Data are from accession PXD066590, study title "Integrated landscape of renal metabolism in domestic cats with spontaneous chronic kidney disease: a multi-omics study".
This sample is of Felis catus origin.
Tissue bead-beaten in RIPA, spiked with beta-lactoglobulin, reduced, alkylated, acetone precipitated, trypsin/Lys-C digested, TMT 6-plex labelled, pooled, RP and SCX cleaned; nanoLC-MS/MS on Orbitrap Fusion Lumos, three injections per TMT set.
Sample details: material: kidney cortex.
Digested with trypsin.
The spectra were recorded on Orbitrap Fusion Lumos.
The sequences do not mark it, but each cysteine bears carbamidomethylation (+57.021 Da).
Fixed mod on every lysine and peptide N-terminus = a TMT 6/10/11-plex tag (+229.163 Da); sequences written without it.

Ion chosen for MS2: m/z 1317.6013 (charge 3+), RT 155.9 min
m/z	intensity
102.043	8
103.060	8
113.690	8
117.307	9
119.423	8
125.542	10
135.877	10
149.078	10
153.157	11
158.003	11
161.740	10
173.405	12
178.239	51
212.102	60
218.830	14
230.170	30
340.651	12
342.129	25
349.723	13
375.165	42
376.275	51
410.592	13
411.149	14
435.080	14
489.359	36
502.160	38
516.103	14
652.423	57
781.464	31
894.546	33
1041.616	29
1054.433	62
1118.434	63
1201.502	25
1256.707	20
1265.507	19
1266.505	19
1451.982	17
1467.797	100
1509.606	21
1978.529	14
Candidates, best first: {"EM(+15.99)SCYSDFPFPEDCPNYVPNSQFLEYLK": "90%"}
PTMs: oxidation on M2
Mass error: -2.8 ppm
Matched intensity: 70%
Backbone bonds with an ion: 10 of 27
From protein: Dimethylaniline monooxygenase [N-oxide-forming] (FMO1, A0ABI7WAA9)
Taxon: Felis catus
Precursor neutral mass: 3949.782 Da
Order taken from the database: E1-D7, P9-V18, P19-N20, S21-Q22
Explained peaks: 212.10: int PN; 230.17: whole tag; 342.13: int PED; 375.17: int PNY; 376.28: y1; 489.36: y2; 502.16: int PEDC; 652.42: y3; 781.46: y4; 894.55: y5; 1041.62: y6; 1054.43: b7-CH4SO; 1118.43: b7; 1201.50: b8-CH4SO; 1256.71: y8; 1265.51: b8; 1266.51: b8 isotope; 1467.80: y10